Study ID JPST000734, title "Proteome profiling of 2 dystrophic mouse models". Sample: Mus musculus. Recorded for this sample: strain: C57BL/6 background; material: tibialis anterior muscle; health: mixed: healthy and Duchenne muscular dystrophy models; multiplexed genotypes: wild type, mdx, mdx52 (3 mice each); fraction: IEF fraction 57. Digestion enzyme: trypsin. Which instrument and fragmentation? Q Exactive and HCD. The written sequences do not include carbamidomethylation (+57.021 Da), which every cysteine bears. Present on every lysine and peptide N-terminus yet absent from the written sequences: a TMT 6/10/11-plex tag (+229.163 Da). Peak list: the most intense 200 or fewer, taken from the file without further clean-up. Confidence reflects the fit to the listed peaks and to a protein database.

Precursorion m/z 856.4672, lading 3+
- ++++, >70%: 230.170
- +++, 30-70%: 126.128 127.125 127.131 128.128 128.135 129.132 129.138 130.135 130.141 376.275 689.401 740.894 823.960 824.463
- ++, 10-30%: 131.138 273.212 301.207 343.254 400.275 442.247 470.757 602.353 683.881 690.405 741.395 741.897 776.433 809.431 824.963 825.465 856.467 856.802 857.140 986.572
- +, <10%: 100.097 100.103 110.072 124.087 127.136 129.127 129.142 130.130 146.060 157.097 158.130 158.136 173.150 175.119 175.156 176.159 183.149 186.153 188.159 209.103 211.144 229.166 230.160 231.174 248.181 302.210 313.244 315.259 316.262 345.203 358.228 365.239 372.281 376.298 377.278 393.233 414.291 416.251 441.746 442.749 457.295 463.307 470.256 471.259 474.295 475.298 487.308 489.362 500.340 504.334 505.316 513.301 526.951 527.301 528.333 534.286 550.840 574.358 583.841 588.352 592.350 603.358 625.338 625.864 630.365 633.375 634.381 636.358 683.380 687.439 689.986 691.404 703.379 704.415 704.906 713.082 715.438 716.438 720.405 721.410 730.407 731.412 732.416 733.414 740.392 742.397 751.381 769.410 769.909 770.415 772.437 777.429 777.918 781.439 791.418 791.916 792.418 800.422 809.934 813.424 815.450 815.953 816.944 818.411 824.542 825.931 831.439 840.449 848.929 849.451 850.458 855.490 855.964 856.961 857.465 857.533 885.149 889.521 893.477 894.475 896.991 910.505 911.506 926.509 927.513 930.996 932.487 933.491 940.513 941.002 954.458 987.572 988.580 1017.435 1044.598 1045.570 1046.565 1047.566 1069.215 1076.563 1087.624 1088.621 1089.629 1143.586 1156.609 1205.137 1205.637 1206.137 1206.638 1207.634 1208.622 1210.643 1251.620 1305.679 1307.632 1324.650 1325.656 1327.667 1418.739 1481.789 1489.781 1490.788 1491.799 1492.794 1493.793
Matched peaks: y1 +K (376.275); y2 +E (505.316); y3 +S (592.350); y4 +P (689.401); y4++ (345.203); y5 +S (776.433); y6 +L (889.521); y7 +P (986.572); y8 +T (1087.624); b1 +A (301.207); b2 +V (400.275); b3 +Q (528.333); b4 +W(ox) (730.407); b5 +Y (893.477); b6++ +K (625.864); b7++ +D (683.380); b8++ +D (740.894); b9++ +T (791.418); y2-H2O (487.308); b12-H2O++ (930.996); a1 (273.212); a2 (372.281); a3 (500.340); p+++ (856.467); int(YKD) (636.358); int(YKDD) (751.381); tag ion (230.170); reporter (126.128); reporter (127.125); reporter (127.131); reporter (127.136); reporter (128.128); reporter (128.135); reporter (129.127); reporter (129.132); reporter (129.138); reporter (129.142); reporter (130.130); reporter (130.135); reporter (130.141); reporter (131.138); tag ion 13C (231.174); b1 13C (302.210); y1 13C (377.278); b7++ 13C (683.881); y4 13C (690.405); y4 13C2 (691.404); b4 13C (731.412); b8++ 13C (741.395); b8++ 13C2 (741.897); b8++ 13C3 (742.397); b9++ 13C (791.916); b9++ 13C2 (792.418); p+++ 13C (856.802); p+++ 13C2 (857.140); b5 13C (894.475); y7 13C (987.572); y7 13C2 (988.580); y8 13C (1088.621); y8 13C2 (1089.629)
Sequences that fit:
* AVQW(ox)YKDDTPLSPSEK	75%